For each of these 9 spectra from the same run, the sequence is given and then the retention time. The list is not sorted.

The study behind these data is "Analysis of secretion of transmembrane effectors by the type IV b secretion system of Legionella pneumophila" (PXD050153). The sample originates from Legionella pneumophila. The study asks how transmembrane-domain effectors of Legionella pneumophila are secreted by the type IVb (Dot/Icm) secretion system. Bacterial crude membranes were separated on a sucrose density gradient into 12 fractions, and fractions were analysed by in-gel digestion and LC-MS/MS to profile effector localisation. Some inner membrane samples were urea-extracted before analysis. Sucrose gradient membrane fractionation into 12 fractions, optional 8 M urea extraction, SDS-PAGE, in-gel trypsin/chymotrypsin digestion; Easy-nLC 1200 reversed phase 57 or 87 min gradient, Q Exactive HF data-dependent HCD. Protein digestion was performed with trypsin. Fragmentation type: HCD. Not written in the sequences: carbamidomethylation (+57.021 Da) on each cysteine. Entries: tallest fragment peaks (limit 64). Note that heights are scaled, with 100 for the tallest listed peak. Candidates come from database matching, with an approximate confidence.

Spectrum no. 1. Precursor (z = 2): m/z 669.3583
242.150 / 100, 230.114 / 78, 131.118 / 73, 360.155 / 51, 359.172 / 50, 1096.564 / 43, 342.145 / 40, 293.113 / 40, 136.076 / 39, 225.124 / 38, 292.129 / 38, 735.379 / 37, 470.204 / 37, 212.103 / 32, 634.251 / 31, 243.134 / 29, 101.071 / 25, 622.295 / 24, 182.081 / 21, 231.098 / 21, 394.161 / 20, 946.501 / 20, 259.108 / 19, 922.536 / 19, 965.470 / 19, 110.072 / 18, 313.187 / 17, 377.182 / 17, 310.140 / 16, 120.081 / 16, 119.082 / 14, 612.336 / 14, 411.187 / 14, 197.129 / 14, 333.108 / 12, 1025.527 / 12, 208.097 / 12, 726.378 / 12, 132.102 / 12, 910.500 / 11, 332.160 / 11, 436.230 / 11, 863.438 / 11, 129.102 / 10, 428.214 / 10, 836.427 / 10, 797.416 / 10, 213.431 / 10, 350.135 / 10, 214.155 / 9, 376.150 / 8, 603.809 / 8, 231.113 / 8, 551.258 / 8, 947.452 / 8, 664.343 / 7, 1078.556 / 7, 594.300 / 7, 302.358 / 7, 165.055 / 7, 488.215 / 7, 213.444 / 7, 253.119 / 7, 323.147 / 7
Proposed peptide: LQADLANHITEL
Conf.: 0.99
Annotation: 132.102 [y1] | 797.416 [y7] | 910.500 [y8] | 1025.527 [y9] | 1096.564 [y10] | 242.150 [b2] | 313.187 [b3] | 428.214 [b4] | 612.336 [b6] | 726.378 [b7] | 863.438 [b8] | 603.809 [b11(2+)] | 243.134 [y2-H2O] | 1078.556 [y10-H2O] | 225.124 [b2-NH3] | 411.187 [b4-NH3] | 214.155 [a2] | 323.147 [ANH internal] | 436.230 [LANH internal] | 101.071 [immonium Q] | 110.072 [immonium H]
Elution time: 33.9 minutes

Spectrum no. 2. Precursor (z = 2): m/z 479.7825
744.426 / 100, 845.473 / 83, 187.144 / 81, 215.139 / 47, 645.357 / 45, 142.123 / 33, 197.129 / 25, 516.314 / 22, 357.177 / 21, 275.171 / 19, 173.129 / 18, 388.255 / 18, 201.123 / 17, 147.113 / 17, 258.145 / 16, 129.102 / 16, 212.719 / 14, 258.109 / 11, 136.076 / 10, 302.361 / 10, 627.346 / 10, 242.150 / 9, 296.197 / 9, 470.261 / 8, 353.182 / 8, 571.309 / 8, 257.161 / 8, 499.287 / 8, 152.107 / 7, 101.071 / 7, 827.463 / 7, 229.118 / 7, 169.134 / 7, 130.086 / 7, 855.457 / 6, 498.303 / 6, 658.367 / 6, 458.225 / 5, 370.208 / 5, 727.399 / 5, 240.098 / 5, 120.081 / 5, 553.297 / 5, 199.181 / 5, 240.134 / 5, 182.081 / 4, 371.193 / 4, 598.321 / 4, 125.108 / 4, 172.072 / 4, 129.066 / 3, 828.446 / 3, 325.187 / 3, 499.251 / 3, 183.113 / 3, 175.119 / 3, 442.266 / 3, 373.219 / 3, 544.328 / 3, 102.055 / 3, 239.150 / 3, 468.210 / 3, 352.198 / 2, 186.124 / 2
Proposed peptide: ITVEQLQK
Conf.: 0.95
Alternatives: LTVEQIQK (0.05)
These differ only by I and L, which have the same mass.
Annotation, assuming the first: 147.113 [y1] | 275.171 [y2] | 388.255 [y3] | 516.314 [y4] | 645.357 [y5] | 744.426 [y6] | 845.473 [y7] | 215.139 [b2] | 571.309 [b5] | 129.102 [y1-H2O] | 130.086 [y1-NH3] | 257.161 [y2-H2O] | 258.145 [y2-NH3] | 498.303 [y4-H2O] | 499.287 [y4-NH3] | 627.346 [y5-H2O] | 727.399 [y6-NH3] | 827.463 [y7-H2O] | 828.446 [y7-NH3] | 197.129 [b2-H2O] | 296.197 [b3-H2O] | 553.297 [b5-H2O] | 187.144 [a2] | 173.129 [TV-CO internal] | 183.113 [TV-H2O internal] | 201.123 [TV internal] | 229.118 [VE internal] | 240.098 [EQ-H2O internal] | 242.150 [QL internal] | 258.109 [EQ internal] | 353.182 [EQL-H2O internal] | 357.177 [VEQ internal] | 370.208 [QLQ internal] | 371.193 [EQL internal] | 458.225 [TVEQ internal] | 470.261 [VEQL internal] | 499.251 [EQLQ internal] | 101.071 [immonium Q] | 102.055 [immonium E]
Elution time: 18.3 minutes

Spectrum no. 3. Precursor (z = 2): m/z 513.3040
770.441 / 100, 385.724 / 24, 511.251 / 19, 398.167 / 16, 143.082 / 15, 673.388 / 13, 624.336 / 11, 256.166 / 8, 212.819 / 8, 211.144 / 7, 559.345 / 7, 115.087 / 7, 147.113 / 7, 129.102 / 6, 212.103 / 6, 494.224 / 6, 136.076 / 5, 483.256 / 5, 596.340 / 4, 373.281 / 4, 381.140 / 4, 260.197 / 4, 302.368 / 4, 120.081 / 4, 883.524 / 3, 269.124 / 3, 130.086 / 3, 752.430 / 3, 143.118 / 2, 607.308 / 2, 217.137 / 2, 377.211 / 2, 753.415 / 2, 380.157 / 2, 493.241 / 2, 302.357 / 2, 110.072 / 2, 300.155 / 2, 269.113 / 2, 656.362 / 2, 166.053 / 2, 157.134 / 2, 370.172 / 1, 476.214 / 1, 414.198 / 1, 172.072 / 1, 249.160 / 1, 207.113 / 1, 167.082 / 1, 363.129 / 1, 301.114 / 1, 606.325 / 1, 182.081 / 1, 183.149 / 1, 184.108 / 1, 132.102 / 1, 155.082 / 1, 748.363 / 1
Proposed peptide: AAIPNGEIIK
Conf.: 0.99
Annotation: 147.113 [y1] | 260.197 [y2] | 373.281 [y3] | 559.345 [y5] | 673.388 [y6] | 770.441 [y7] | 385.724 [y7(2+)] | 883.524 [y8] | 143.082 [b2] | 256.166 [b3] | 129.102 [y1-H2O] | 130.086 [y1-NH3] | 656.362 [y6-NH3] | 752.430 [y7-H2O] | 753.415 [y7-NH3] | 377.211 [y7-NH3(2+)] | 115.087 [a2] | 172.072 [NG internal] | 183.149 [IP-CO internal] | 184.108 [PN-CO internal] | 211.144 [IP internal] | 212.103 [PN internal] | 269.124 [PNG internal] | 300.155 [GEI internal] | 301.114 [NGE internal] | 398.167 [PNGE internal] | 414.198 [NGEI internal] | 511.251 [PNGEI internal] | 624.336 [PNGEII internal]
Elution time: 22.2 minutes

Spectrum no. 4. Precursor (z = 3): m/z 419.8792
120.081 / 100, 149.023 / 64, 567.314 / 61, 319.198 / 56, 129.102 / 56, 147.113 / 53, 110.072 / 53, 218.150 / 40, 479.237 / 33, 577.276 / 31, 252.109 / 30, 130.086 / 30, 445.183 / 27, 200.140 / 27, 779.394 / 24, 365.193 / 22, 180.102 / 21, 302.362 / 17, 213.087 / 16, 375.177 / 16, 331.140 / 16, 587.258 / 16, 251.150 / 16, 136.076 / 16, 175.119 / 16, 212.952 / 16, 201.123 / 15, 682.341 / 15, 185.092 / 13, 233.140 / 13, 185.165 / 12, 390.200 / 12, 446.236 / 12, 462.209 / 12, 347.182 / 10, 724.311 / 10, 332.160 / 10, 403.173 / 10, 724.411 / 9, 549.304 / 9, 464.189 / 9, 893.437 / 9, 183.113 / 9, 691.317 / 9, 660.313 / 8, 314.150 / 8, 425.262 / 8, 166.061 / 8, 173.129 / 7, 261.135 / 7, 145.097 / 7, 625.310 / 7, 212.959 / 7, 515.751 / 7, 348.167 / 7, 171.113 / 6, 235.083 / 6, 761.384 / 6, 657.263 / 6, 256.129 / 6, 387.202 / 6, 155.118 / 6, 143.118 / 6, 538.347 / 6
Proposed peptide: NLHNPDFTTAK
Conf.: 0.99
Annotation: 147.113 [y1] | 218.150 [y2] | 319.198 [y3] | 567.314 [y5] | 682.341 [y6] | 779.394 [y7] | 390.200 [y7(2+)] | 893.437 [y8] | 515.751 [y9(2+)] | 365.193 [b3] | 479.237 [b4] | 691.317 [b6] | 129.102 [y1-H2O] | 130.086 [y1-NH3] | 201.123 [y2-NH3] | 549.304 [y5-H2O] | 761.384 [y7-H2O] | 347.182 [b3-H2O] | 348.167 [b3-NH3] | 462.209 [b4-NH3] | 200.140 [a2] | 185.092 [PD-CO internal] | 213.087 [PD internal] | 251.150 [LH internal] | 252.109 [HN internal] | 464.189 [HNPD internal] | 110.072 [immonium H] | 120.081 [immonium F]
Elution time: 14.6 minutes

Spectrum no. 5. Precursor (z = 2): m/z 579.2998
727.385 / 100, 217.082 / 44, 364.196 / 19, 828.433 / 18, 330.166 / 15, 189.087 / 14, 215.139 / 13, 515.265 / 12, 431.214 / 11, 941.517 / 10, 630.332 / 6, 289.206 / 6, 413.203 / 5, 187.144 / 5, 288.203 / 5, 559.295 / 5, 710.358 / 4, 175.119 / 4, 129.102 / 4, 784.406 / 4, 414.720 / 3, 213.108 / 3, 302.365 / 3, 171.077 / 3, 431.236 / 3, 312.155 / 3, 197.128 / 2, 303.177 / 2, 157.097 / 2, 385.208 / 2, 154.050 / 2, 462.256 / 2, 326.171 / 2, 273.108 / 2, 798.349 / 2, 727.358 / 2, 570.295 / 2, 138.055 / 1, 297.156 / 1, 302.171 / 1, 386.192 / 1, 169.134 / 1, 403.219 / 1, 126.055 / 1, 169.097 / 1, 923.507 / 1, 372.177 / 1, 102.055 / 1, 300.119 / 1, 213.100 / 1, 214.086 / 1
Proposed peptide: SELTPAQQQR
Conf.: 0.99
Annotation: 175.119 [y1] | 303.177 [y2] | 431.236 [y3] | 559.295 [y4] | 630.332 [y5] | 727.385 [y6] | 364.196 [y6(2+)] | 828.433 [y7] | 414.720 [y7(2+)] | 941.517 [y8] | 217.082 [b2] | 330.166 [b3] | 431.214 [b4] | 727.358 [b7] | 710.358 [y6-NH3] | 923.507 [y8-H2O] | 462.256 [y8-H2O(2+)] | 312.155 [b3-H2O] | 413.203 [b4-H2O] | 189.087 [a2] | 302.171 [a3] | 403.219 [a4] | 570.295 [parent-H2O(2+)] | 169.097 [PA internal] | 187.144 [LT-CO internal] | 197.128 [LT-H2O internal] | 215.139 [LT internal] | 297.156 [PAQ internal] | 102.055 [immonium E]
Elution time: 10.5 minutes

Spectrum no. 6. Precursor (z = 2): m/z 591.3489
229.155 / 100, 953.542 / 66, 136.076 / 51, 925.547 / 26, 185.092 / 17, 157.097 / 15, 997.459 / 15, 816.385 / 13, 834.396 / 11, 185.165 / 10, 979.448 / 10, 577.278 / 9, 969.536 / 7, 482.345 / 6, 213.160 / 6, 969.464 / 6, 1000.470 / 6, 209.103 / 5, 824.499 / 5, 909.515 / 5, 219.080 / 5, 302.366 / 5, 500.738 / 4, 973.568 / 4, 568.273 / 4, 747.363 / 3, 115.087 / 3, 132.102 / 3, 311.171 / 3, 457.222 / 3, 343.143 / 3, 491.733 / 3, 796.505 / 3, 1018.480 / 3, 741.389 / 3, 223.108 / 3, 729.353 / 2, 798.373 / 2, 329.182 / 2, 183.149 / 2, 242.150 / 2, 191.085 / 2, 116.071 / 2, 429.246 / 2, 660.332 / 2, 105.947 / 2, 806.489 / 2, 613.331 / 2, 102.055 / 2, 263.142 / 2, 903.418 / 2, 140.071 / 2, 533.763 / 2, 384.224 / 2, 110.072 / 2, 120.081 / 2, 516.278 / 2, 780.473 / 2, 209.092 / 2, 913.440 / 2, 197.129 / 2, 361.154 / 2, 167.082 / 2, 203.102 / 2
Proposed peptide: VLLRPSGTEPL
Conf.: 0.99
Annotation: 132.102 [y1] | 229.155 [y2] | 969.536 [y9] | 213.160 [b2] | 482.345 [b4] | 824.499 [b8] | 953.542 [b9] | 806.489 [b8-H2O] | 185.165 [a2] | 796.505 [a8] | 925.547 [a9] | 157.097 [PS-CO internal] | 167.082 [PS-H2O internal] | 185.092 [PS internal] | 102.055 [immonium E]
Elution time: 27.8 minutes

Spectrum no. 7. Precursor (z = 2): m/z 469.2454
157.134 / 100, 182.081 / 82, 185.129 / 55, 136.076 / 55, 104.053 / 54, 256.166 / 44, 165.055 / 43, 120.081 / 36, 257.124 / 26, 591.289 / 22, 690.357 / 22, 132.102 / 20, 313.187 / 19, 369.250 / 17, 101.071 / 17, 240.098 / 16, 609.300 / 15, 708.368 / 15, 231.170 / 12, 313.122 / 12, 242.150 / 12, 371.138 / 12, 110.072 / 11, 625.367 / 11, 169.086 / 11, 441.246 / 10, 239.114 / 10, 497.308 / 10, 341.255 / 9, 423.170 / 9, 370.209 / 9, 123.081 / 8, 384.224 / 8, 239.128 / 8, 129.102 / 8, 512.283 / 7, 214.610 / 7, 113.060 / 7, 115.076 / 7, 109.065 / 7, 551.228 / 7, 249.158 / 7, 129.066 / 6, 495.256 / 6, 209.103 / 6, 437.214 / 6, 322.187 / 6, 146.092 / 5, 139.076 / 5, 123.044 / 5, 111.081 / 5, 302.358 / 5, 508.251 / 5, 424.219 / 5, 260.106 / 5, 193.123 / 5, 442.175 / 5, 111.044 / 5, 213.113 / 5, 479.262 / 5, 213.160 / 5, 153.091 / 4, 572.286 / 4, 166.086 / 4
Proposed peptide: AIAIQQMY
Conf.: 0.99
Annotation: 182.081 [y1] | 313.122 [y2] | 185.129 [b2] | 256.166 [b3] | 369.250 [b4] | 497.308 [b5] | 625.367 [b6] | 423.170 [y3-H2O] | 551.228 [y4-H2O] | 157.134 [a2] | 341.255 [a4] | 242.150 [IQ internal] | 257.124 [QQ internal] | 260.106 [QM internal] | 313.187 [AIQ internal] | 370.209 [IQQ internal] | 441.246 [AIQQ internal] | 101.071 [immonium Q] | 104.053 [immonium M] | 136.076 [immonium Y]
Elution time: 33.6 minutes

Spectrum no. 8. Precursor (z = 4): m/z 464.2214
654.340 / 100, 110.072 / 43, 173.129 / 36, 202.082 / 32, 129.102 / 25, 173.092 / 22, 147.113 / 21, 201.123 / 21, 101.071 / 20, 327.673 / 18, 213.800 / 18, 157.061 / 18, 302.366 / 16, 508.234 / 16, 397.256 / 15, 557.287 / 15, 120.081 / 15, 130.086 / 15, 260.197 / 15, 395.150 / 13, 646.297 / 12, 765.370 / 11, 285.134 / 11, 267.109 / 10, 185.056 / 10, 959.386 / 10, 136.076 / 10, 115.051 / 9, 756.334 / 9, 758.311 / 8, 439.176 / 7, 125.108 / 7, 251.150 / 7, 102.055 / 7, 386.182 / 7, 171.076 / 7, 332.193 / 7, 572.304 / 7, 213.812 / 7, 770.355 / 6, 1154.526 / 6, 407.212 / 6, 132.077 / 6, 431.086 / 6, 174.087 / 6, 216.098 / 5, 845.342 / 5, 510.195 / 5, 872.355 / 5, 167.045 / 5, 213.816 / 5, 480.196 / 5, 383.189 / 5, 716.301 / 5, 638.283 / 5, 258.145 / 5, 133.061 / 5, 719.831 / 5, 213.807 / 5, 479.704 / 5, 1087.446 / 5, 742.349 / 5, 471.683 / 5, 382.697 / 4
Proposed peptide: LSNTFHEENQPCHLK
Conf.: 0.99
Annotation: 147.113 [y1] | 260.197 [y2] | 397.256 [y3] | 557.287 [y4] | 654.340 [y5] | 327.673 [y5(2+)] | 1154.526 [y9] | 646.297 [y10(2+)] | 719.831 [y11(2+)] | 770.355 [y12(2+)] | 201.123 [b2] | 129.102 [y1-H2O] | 130.086 [y1-NH3] | 765.370 [y6-NH3] | 383.189 [y6-NH3(2+)] | 173.129 [a2] | 174.087 [SN-CO internal] | 202.082 [SN internal] | 216.098 [NT internal] | 251.150 [HL internal] | 267.109 [HE internal] | 285.134 [FH internal] | 386.182 [TFH internal] | 395.150 [PCH internal] | 508.234 [PCHL internal] | 510.195 [HEEN internal] | 101.071 [immonium Q] | 102.055 [immonium E] | 110.072 [immonium H] | 120.081 [immonium F]
Elution time: 13.5 minutes

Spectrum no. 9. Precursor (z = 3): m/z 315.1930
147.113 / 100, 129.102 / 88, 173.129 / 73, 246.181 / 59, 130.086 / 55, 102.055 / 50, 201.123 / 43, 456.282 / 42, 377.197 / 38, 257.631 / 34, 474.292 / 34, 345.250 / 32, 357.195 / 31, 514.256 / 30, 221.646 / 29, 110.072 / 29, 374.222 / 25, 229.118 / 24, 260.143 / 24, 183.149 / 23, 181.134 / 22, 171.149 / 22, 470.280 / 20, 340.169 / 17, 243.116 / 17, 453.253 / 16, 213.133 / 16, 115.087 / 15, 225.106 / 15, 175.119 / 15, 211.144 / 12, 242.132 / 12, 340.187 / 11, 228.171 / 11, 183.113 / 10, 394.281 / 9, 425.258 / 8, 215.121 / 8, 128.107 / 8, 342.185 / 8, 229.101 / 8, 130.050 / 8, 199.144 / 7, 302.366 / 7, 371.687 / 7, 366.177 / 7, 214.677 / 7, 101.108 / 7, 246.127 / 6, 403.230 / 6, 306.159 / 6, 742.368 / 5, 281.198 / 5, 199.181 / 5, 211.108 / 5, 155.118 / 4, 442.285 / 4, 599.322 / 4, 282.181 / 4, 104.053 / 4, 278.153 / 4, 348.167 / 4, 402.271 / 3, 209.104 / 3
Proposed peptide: KMPIEVVK
Conf.: 0.99
Annotation: 147.113 [y1] | 246.181 [y2] | 345.250 [y3] | 173.129 [y3(2+)] | 474.292 [y4] | 260.143 [b2] | 357.195 [b3] | 470.280 [b4] | 599.322 [b5] | 129.102 [y1-H2O] | 130.086 [y1-NH3] | 228.171 [y2-H2O] | 456.282 [y4-H2O] | 242.132 [b2-H2O] | 243.116 [b2-NH3] | 340.169 [b3-NH3] | 453.253 [b4-NH3] | 101.108 [a1] | 442.285 [a4] | 171.149 [VV-CO internal] | 183.149 [PI-CO internal] | 199.144 [VV internal] | 201.123 [EV-CO internal] | 211.108 [EV-H2O internal] | 211.144 [PI internal] | 229.101 [MP internal] | 229.118 [EV internal] | 340.187 [PIE internal] | 342.185 [MPI internal] | 102.055 [immonium E] | 104.053 [immonium M]
Elution time: 18.1 minutes